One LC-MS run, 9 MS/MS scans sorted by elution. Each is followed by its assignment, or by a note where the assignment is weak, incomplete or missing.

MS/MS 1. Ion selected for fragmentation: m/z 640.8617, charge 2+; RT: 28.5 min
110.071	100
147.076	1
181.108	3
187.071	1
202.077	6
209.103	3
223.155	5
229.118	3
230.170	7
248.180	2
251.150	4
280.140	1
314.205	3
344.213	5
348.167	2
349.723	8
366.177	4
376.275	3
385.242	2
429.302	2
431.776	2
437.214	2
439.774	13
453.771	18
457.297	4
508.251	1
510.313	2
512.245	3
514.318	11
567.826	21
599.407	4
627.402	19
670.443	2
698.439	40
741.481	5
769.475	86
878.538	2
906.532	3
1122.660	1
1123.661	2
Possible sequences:
#1 (tmt)-NIGIAAHIDAG [secure]
Chemical formula: C53[13C]4H94N15[15N]O17
Ion assignments:
110.071	100	H immonium
147.076	1	y2
181.108	3	internal-AH-CO
187.071	1	internal-DA
202.077	6	unassigned
209.103	3	internal-AH
223.155	5	internal-HI-CO
229.118	3	internal-ID
230.170	7	cleaved tag
248.180	2	unassigned
251.150	4	internal-HI
280.140	1	internal-AAH
314.205	3	unassigned
344.213	5	b1
348.167	2	unassigned
349.723	8	unassigned
366.177	4	internal-HID
376.275	3	unassigned
385.242	2	unassigned
429.302	2	a2
431.776	2	unassigned
437.214	2	internal-AHID
439.774	13	unassigned
453.771	18	b7^2
457.297	4	b2
508.251	1	unassigned
510.313	2	b8^2
512.245	3	y5
514.318	11	b3
567.826	21	b9^2
599.407	4	a4
627.402	19	b4
670.443	2	a5
698.439	40	b5
741.481	5	a6
769.475	86	b6
878.538	2	a7
906.532	3	b7
1122.660	1	unassigned
1123.661	2	unassigned

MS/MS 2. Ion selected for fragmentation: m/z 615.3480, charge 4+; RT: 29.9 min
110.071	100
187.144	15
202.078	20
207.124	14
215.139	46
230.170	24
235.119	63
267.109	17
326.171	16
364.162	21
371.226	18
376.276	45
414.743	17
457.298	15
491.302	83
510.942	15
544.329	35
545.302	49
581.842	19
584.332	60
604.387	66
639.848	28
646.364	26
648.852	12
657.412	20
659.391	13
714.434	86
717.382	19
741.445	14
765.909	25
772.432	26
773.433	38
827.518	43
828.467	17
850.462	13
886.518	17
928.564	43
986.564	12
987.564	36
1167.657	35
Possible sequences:
#1 (tmt)-VQSIGLTPHEPLESHIDK(tmt) [secure]
Chemical formula: C104[13C]8H182N26[15N]2O33
Ion assignments:
110.071	100	H immonium
187.144	15	internal-LT-CO
202.078	20	unassigned
207.124	14	internal-PH-CO
215.139	46	internal-LT
230.170	24	cleaved tag
235.119	63	internal-PH
267.109	17	internal-HE
326.171	16	unassigned
364.162	21	internal-PHE
371.226	18	y4^2
376.276	45	y1
414.743	17	y5^2
457.298	15	b2
491.302	83	y2
510.942	15	y11^3
544.329	35	b3
545.302	49	unassigned
581.842	19	b9^2
584.332	60	y8^2
604.387	66	y3
639.848	28	y9-H2O^2
646.364	26	b10^2
648.852	12	y9^2
657.412	20	b4
659.391	13	unassigned
714.434	86	b5
717.382	19	y10^2
741.445	14	y4
765.909	25	y11^2
772.432	26	unassigned
773.433	38	unassigned
827.518	43	b6
828.467	17	unassigned
850.462	13	b14-H2O^2
886.518	17	unassigned
928.564	43	b7
986.564	12	unassigned
987.564	36	unassigned
1167.657	35	y8

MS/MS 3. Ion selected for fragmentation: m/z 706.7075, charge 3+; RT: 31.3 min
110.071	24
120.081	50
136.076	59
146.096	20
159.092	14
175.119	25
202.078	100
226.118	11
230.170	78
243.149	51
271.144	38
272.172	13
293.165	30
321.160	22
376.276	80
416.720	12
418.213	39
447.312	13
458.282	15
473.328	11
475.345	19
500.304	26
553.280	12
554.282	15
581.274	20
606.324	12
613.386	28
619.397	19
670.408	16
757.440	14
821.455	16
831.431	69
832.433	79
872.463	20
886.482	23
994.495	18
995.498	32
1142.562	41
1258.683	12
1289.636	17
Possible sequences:
#1 (tmt)-AQAIGSDYTFSDGTVK(tmt) [probable]
Chemical formula: C88[13C]8H150N20[15N]2O31
Source protein: DegT/DnrJ/EryC1/StrS family aminotransferase (EG352_10405, A0AAD0Z060)
Ion assignments:
110.071	24	unassigned
120.081	50	F immonium
136.076	59	Y immonium
146.096	20	unassigned
159.092	14	unassigned
175.119	25	unassigned
202.078	100	unassigned
226.118	11	unassigned
230.170	78	cleaved tag
243.149	51	unassigned
271.144	38	unassigned
272.172	13	unassigned
293.165	30	unassigned
321.160	22	unassigned
376.276	80	y1
416.720	12	unassigned
418.213	39	unassigned
447.312	13	unassigned
458.282	15	unassigned
473.328	11	unassigned
475.345	19	y2
500.304	26	b3
553.280	12	unassigned
554.282	15	unassigned
581.274	20	unassigned
606.324	12	unassigned
613.386	28	b4
619.397	19	unassigned
670.408	16	b5
757.440	14	b6
821.455	16	unassigned
831.431	69	unassigned
832.433	79	unassigned
872.463	20	b7
886.482	23	unassigned
994.495	18	unassigned
995.498	32	unassigned
1142.562	41	unassigned
1258.683	12	unassigned
1289.636	17	unassigned

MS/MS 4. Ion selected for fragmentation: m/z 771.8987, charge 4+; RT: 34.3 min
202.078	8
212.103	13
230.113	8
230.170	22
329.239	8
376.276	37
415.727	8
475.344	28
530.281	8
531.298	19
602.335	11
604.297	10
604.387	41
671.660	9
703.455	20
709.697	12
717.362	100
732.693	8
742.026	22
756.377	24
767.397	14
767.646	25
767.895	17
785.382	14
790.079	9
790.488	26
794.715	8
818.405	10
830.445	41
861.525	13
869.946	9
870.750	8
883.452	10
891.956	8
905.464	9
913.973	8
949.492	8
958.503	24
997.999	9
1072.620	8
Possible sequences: no peptide assigned

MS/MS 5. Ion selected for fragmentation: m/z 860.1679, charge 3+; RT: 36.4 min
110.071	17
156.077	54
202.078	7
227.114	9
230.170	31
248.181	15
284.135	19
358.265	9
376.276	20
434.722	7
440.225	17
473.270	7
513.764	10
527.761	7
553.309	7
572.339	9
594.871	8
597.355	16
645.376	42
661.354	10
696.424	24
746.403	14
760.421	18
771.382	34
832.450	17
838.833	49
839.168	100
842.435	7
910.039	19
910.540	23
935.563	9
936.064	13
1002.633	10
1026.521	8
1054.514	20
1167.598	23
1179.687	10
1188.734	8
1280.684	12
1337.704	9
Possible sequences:
#1 (tmt)-M(ox)VANVPYGSILSVK(tmt)PGDK(tmt) [probable]
Chemical formula: C108[13C]12H199N24[15N]3O32S
Ion assignments:
110.071	17	unassigned
156.077	54	unassigned
202.078	7	unassigned
227.114	9	unassigned
230.170	31	cleaved tag
248.181	15	unassigned
284.135	19	unassigned
358.265	9	y1-H2O
376.276	20	y1
434.722	7	unassigned
440.225	17	unassigned
473.270	7	unassigned
513.764	10	unassigned
527.761	7	unassigned
553.309	7	unassigned
572.339	9	unassigned
594.871	8	y7^2
597.355	16	b4-CH4SO
645.376	42	y4
661.354	10	b4
696.424	24	b5-CH4SO
746.403	14	unassigned
760.421	18	b5
771.382	34	unassigned
832.450	17	unassigned
838.833	49	precursor-CH4SO^3
839.168	100	precursor-CH4SO^3 iso1
842.435	7	unassigned
910.039	19	y13^2
910.540	23	y13^2 iso1
935.563	9	unassigned
936.064	13	unassigned
1002.633	10	y5
1026.521	8	unassigned
1054.514	20	unassigned
1167.598	23	unassigned
1179.687	10	unassigned
1188.734	8	y7
1280.684	12	unassigned
1337.704	9	unassigned

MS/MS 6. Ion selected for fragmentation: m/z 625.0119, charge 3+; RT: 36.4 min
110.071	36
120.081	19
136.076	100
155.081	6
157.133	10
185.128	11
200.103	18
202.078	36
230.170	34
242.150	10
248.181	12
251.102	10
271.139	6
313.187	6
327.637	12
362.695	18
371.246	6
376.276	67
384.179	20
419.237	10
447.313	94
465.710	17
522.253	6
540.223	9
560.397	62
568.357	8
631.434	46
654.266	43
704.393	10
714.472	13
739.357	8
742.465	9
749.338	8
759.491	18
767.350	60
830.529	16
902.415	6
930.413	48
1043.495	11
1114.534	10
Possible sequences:
#1 HSSPMNLYLAQALAK(tmt) [secure]
Chemical formula: C81[13C]4H138N21[15N]O23S
Ion assignments:
110.071	36	H immonium
120.081	19	unassigned
136.076	100	Y immonium
155.081	6	unassigned
157.133	10	internal-LA-CO
185.128	11	internal-LA
200.103	18	internal-AQ
202.078	36	unassigned
230.170	34	cleaved tag
242.150	10	unassigned
248.181	12	unassigned
251.102	10	unassigned
271.139	6	internal-AQA
313.187	6	internal-LAQ
327.637	12	b6^2
362.695	18	unassigned
371.246	6	unassigned
376.276	67	y1
384.179	20	b7^2
419.237	10	unassigned
447.313	94	y2
465.710	17	b8^2
522.253	6	b9^2
540.223	9	b5
560.397	62	y3
568.357	8	unassigned
631.434	46	y4
654.266	43	b6
704.393	10	unassigned
714.472	13	unassigned
739.357	8	a7
742.465	9	y5-NH3
749.338	8	b7-H2O
759.491	18	y5
767.350	60	b7
830.529	16	y6
902.415	6	a8
930.413	48	b8
1043.495	11	b9
1114.534	10	b10

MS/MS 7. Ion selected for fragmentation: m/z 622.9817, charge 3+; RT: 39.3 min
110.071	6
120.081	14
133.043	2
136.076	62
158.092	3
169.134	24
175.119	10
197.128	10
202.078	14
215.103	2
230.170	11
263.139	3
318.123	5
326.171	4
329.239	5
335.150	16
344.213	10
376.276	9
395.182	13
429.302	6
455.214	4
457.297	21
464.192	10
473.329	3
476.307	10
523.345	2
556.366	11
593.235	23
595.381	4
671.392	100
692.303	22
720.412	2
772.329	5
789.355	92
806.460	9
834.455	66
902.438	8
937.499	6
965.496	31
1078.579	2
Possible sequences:
#1 (tmt)-NIVDYMLPVEEC(cam)R [secure]
Chemical formula: C78[13C]4H132N19[15N]O25S2
Source protein: Uncharacterized protein (EU348_05625, A0A411DK28)
Ion assignments:
110.071	6	unassigned
120.081	14	unassigned
133.043	2	C(cam) immonium
136.076	62	Y immonium
158.092	3	y1-NH3
169.134	24	internal-PV-CO
175.119	10	y1
197.128	10	internal-PV
202.078	14	unassigned
215.103	2	internal-VD
230.170	11	cleaved tag
263.139	3	unassigned
318.123	5	y2-NH3
326.171	4	internal-PVE
329.239	5	unassigned
335.150	16	y2
344.213	10	b1
376.276	9	unassigned
395.182	13	y6^2
429.302	6	a2
455.214	4	internal-PVEE
457.297	21	b2
464.192	10	y3
473.329	3	unassigned
476.307	10	unassigned
523.345	2	unassigned
556.366	11	b3
593.235	23	y4
595.381	4	unassigned
671.392	100	b4
692.303	22	y5
720.412	2	unassigned
772.329	5	y6-NH3
789.355	92	y6
806.460	9	a5
834.455	66	b5
902.438	8	y7
937.499	6	a6
965.496	31	b6
1078.579	2	b7

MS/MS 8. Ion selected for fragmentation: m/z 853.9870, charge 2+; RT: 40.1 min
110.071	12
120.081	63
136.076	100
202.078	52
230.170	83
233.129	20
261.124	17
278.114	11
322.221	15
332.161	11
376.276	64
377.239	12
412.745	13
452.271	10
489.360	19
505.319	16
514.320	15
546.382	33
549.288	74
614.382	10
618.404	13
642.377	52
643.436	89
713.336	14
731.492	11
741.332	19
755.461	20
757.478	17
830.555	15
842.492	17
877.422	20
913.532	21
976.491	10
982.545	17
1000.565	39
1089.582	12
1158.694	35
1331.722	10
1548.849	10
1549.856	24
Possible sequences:
#1 (tmt)-FGN(deam)NVDVLLEK(tmt) [secure]
Chemical formula: C72[13C]8H129N15[15N]2O23
Ion assignments:
110.071	12	unassigned
120.081	63	F immonium
136.076	100	unassigned
202.078	52	unassigned
230.170	83	cleaved tag
233.129	20	unassigned
261.124	17	unassigned
278.114	11	unassigned
322.221	15	unassigned
332.161	11	unassigned
376.276	64	y1
377.239	12	b1
412.745	13	unassigned
452.271	10	unassigned
489.360	19	unassigned
505.319	16	y2
514.320	15	y7-NH3^2
546.382	33	unassigned
549.288	74	b3
614.382	10	unassigned
618.404	13	y3
642.377	52	unassigned
643.436	89	unassigned
713.336	14	unassigned
731.492	11	y4
741.332	19	unassigned
755.461	20	unassigned
757.478	17	unassigned
830.555	15	y5
842.492	17	unassigned
877.422	20	b6
913.532	21	unassigned
976.491	10	b7
982.545	17	unassigned
1000.565	39	unassigned
1089.582	12	b8
1158.694	35	y8
1331.722	10	unassigned
1548.849	10	unassigned
1549.856	24	unassigned

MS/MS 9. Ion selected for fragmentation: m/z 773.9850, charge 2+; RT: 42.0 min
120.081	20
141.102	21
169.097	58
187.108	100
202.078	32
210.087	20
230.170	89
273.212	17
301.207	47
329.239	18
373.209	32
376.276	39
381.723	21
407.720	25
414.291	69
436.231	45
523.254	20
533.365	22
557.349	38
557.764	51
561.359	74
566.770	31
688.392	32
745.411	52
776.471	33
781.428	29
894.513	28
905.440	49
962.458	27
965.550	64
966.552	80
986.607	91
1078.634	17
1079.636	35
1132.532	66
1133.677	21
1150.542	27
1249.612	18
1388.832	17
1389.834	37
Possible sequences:
#1 (tmt)-ALFPIGELTK(tmt) [secure]
Chemical formula: C68[13C]8H125N13[15N]2O18
Ion assignments:
120.081	20	F immonium
141.102	21	unassigned
169.097	58	unassigned
187.108	100	unassigned
202.078	32	unassigned
210.087	20	unassigned
230.170	89	cleaved tag
273.212	17	a1
301.207	47	b1
329.239	18	unassigned
373.209	32	unassigned
376.276	39	y1
381.723	21	unassigned
407.720	25	unassigned
414.291	69	b2
436.231	45	unassigned
523.254	20	unassigned
533.365	22	a3
557.349	38	unassigned
557.764	51	unassigned
561.359	74	b3
566.770	31	unassigned
688.392	32	unassigned
745.411	52	unassigned
776.471	33	y5
781.428	29	unassigned
894.513	28	unassigned
905.440	49	unassigned
962.458	27	unassigned
965.550	64	unassigned
966.552	80	unassigned
986.607	91	y7
1078.634	17	unassigned
1079.636	35	unassigned
1132.532	66	unassigned
1133.677	21	y8
1150.542	27	unassigned
1249.612	18	unassigned
1388.832	17	unassigned
1389.834	37	unassigned

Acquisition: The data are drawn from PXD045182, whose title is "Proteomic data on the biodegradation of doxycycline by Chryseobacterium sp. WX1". The sample derives from Chryseobacterium sp. P567. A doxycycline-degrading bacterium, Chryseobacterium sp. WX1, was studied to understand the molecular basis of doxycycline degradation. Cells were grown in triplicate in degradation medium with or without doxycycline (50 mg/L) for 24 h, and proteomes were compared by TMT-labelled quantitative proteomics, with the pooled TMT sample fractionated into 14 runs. Proteins were digested with trypsin. Recorded with HCD fragmentation (instrument: Orbitrap Exploris 480).